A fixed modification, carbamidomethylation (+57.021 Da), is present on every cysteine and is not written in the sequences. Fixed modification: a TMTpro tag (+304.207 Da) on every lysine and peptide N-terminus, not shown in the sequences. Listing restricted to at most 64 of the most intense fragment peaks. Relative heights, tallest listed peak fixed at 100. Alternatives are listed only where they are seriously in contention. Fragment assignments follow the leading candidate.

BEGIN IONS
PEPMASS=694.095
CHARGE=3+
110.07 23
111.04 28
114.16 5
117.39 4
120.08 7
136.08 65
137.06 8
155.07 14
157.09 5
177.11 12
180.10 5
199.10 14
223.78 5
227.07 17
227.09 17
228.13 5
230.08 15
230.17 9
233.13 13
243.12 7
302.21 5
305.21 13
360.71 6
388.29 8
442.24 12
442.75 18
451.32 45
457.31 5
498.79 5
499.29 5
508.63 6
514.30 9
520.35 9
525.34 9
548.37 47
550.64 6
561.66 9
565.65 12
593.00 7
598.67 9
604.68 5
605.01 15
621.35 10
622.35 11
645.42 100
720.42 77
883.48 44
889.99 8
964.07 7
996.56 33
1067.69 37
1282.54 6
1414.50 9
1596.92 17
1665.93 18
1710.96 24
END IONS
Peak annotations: 451.32 = y1; 548.37 = y2; 645.42 = y3; 621.35 = b3; 720.42 = b4; 883.48 = b5; 996.56 = b6; 228.13 = internal-QV; 136.08 = imm(Y); 305.21 = intact tag
Likeliest peptide: TSQVYLIVQVPPK
Est. probability: 99%
Modifications: only the fixed ones
Formula: C85[13C]14H164N18[15N]4O25
Explained intensity: 47%
Bond coverage: 7 of 12
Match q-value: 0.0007
From protein: Limbic system-associated membrane protein (Lsamp, Q62813)

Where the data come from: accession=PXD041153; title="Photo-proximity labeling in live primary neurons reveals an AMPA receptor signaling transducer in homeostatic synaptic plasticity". The sample comes from Rattus norvegicus. Photo-proximity labeling with antibody-conjugated flavin photocatalysts was used in live primary rat neurons to biotinylate and recover proteins near the GluA1 subunit of AMPA receptors. Enriched proteins were quantified by TMT multiplexed proteomics to find interactors, leading to a calcium sensor involved in homeostatic plasticity. Conditions of this sample: material: primary neurons. Digestion enzyme: trypsin. Mass spectrometer: Orbitrap Exploris 480. Fragments with a clear isotope pattern were recalculated as singly charged ions.